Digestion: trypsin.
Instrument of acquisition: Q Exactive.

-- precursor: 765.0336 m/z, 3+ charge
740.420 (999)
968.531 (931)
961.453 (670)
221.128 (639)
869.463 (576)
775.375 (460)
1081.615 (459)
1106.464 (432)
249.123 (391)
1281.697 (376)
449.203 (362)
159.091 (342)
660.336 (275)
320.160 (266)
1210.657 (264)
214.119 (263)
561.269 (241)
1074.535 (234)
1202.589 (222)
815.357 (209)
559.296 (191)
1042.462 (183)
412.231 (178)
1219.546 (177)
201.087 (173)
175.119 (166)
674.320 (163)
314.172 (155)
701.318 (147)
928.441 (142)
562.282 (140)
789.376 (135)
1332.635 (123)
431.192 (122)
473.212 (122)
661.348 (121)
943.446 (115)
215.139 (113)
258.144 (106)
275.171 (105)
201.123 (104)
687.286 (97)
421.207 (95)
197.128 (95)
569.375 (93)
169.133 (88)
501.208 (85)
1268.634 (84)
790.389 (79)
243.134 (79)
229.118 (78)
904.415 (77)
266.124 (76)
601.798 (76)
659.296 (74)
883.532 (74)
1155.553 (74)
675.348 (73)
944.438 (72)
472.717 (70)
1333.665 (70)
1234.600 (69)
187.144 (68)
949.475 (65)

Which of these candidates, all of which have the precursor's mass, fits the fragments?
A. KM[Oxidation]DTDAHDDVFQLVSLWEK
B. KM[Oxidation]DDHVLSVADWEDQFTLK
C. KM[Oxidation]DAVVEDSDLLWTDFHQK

The peptide is KM[Oxidation]DAVVEDSDLLWTDFHQK (C). Count the b and y ions that match: 0 for A, 0 for B and 14 for C.

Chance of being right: 99%
Peak annotations: immonium W 159.091, y2-NH3 258.144, y2 275.171, y3 412.231, y7-NH3++ 472.717, int(TDFH) 501.208, y4 559.296, b5 561.269, b6 660.336, y5 674.320, y6 775.375, b7 789.376, b8 904.415, y7-H2O 943.446, y7-NH3 944.438, y7 961.453, b10-CH4SO 1042.462, y8 1074.535, b10 1106.464, b11-CH4SO 1155.553, b11 1219.546, b12-CH4SO 1268.634, b12 1332.635
Likely also present: TFAEIVEPFHAIR, charge 2, m/z 765.41; its peaks: y1 175.119, b2 249.123, b3 320.160, b4 449.203, y6 740.420, y7 869.463, y8 968.531, y9 1081.615, y10 1210.657, y11 1281.697